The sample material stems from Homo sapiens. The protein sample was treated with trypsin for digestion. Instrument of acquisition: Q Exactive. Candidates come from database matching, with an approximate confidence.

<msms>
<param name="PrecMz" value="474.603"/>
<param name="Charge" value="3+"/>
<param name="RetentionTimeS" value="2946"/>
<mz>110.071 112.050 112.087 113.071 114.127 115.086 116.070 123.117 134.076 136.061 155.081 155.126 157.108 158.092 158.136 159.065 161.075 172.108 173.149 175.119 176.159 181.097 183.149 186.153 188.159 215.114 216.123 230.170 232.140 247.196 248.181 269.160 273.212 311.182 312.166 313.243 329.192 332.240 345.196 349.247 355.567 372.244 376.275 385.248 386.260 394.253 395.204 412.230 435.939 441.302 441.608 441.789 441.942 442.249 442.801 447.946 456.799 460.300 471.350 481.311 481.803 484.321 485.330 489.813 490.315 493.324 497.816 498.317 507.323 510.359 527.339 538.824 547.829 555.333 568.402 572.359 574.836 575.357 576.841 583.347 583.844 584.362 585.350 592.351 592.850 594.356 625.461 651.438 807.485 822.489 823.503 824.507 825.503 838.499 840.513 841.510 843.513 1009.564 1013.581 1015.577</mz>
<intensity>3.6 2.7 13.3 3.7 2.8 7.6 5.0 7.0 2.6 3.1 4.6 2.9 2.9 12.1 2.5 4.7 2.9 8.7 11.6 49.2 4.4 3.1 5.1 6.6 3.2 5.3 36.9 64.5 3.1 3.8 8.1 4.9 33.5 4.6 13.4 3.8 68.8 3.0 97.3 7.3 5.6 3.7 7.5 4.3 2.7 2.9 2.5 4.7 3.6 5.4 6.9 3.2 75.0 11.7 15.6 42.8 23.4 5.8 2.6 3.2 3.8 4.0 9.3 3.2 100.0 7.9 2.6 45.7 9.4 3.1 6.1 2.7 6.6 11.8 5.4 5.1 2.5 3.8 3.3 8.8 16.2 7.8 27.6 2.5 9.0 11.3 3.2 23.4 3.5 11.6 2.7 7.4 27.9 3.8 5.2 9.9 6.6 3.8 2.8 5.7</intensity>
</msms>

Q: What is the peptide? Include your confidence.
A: [+229.1629]-DPLK[+229.1629]T[+79.9663]PGR
Probability: 0.99
Other candidates: n/a

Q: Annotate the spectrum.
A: 175.119 [y1] | 232.140 [y2] | 329.192 [y3] | 345.196 [b1] | 442.249 [b2] | 555.333 [b3] | 456.799 [b4++] | 157.108 [y1-H2O] | 158.092 [y1-NH3] | 215.114 [y2-NH3] | 311.182 [y3-H2O] | 312.166 [y3-NH3] | 412.230 [y4-H3PO4] | 385.248 [y5-H3PO4++] | 441.789 [y6-H3PO4++] | 490.315 [y7-H3PO4++] | 498.317 [b5-H3PO4++] | 575.357 [b7-H3PO4++] | 527.339 [a3] | 441.942 [parent-H3PO4+++] | 155.081 [int PG] | 471.350 [int LK[+229.1629]] | 568.402 [int PLK[+229.1629]] | 112.087 [imm. R-NH3] | 230.170 [tag ion]

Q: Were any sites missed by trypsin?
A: 1: after K4.

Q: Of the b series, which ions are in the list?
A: b1, b2, b3 and b4.

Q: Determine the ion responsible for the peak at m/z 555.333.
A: The peak at m/z 555.333 comes from b3, that is, the first 3 residues (DPL), charge 1+.

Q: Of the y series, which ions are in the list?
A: y1, y2 and y3.